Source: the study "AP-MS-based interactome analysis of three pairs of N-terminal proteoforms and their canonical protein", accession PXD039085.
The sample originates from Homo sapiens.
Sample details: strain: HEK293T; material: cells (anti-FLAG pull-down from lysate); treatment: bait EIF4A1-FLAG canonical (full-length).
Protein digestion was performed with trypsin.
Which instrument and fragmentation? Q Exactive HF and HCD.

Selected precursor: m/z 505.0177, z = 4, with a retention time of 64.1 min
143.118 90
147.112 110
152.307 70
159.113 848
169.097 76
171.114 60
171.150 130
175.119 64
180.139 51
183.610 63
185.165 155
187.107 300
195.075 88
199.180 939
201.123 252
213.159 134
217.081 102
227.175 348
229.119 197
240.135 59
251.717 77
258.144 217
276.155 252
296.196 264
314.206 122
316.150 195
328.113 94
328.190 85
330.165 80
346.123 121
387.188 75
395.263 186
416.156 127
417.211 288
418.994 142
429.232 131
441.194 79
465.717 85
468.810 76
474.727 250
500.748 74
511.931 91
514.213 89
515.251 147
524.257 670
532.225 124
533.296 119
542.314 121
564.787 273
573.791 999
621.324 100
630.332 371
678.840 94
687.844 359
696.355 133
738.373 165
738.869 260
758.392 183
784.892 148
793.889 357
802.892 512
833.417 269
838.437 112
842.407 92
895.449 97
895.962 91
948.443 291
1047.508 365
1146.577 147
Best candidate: LISVETDIVVDHYKEEK (0.99)
Mass error: +0.1 ppm | Intensity explained: 85% | Cleavages seen: 14 of 16 | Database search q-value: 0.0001 | Organism: Homo sapiens | Neutral mass: 2016.042 Da | Order not shown by the fragments: K14-E15
Interpreted peaks: 573.791 -> y9++, 199.180 -> a2, 159.113 -> int. SV-CO, 524.257 -> y8++, 802.892 -> y13++, 630.332 -> y10++, 1047.508 -> y8, 687.844 -> y11++, 793.889 -> y13-H2O++, 227.175 -> b2, 187.107 -> int. SV, 948.443 -> y7, 417.211 -> y6++, 564.787 -> y9-H2O++, 833.417 -> y6, 296.196 -> b3-H2O, 738.869 -> y12++ isotope, 201.123 -> int. IS, 276.155 -> y2, 474.727 -> y7++, 258.144 -> y2-H2O, 229.119 -> int. VE, 316.150 -> int. SVE, 395.263 -> b4-H2O, 758.392 -> b7, 738.373 -> y12++, 185.165 -> int. IV-CO, 515.251 -> y8-H2O++, 1146.577 -> y9, 213.159 -> int. IV, 696.355 -> y5, 429.232 -> int. ISVE, 416.156 -> int. DHY, 314.206 -> b3, 542.314 -> b5, 346.123 -> int. ETD, 533.296 -> y4, 147.112 -> y1, 217.081 -> int. TD, 621.324 -> y10-H2O++, 328.113 -> int. ETD-H2O, 678.840 -> y11-H2O++, 465.717 -> y7-H2O++, 330.165 -> int. VET, 169.097 -> int. SV-H2O, 387.188 -> y3-H2O